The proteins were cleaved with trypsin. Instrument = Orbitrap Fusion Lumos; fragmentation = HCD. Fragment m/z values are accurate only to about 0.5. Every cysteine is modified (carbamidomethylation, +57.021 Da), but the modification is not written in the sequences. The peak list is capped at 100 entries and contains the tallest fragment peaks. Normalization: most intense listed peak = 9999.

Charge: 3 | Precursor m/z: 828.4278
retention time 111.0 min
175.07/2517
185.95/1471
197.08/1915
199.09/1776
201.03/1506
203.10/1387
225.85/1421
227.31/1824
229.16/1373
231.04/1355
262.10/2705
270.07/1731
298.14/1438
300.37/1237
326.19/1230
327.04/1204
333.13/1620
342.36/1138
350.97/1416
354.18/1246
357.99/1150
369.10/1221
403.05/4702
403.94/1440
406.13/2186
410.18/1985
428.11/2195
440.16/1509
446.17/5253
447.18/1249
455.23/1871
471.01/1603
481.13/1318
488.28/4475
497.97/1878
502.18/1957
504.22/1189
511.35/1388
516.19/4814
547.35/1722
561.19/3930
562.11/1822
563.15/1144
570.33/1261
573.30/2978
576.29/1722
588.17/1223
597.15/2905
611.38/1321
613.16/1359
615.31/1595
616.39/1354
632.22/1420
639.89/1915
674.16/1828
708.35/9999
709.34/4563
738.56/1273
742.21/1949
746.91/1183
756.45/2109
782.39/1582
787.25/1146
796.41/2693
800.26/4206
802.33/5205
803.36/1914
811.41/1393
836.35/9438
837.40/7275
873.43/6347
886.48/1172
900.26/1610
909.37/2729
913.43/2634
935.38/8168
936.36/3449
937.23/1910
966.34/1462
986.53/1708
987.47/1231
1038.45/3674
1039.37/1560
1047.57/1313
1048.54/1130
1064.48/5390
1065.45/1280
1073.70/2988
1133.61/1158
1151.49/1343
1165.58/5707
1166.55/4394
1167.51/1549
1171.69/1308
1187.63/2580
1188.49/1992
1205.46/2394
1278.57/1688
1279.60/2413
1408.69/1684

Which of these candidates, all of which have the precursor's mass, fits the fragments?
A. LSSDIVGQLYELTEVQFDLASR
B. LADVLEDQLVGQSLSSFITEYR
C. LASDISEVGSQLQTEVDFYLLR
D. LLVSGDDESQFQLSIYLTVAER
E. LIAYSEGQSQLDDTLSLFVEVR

Pick A, LSSDIVGQLYELTEVQFDLASR.

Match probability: 0.99
Ion assignments:
m/z 175.07: y1
m/z 201.03: b2
m/z 262.10: y2
m/z 270.07: b3-18
m/z 333.13: y3
m/z 403.05: b4
m/z 403.94: b4 13C
m/z 446.17: y4
m/z 447.18: y4 13C
m/z 516.19: b5
m/z 561.19: y5
m/z 562.11: y5 13C
m/z 615.31: b6
m/z 639.89: y11^2+
m/z 708.35: y6
m/z 709.34: y6 13C
m/z 800.26: b8
m/z 836.35: y7
m/z 913.43: b9
m/z 935.38: y8
m/z 936.36: y8 13C
m/z 1064.48: y9
m/z 1065.45: y9 13C
m/z 1165.58: y10
m/z 1166.55: y10 13C
m/z 1205.46: b11
m/z 1278.57: y11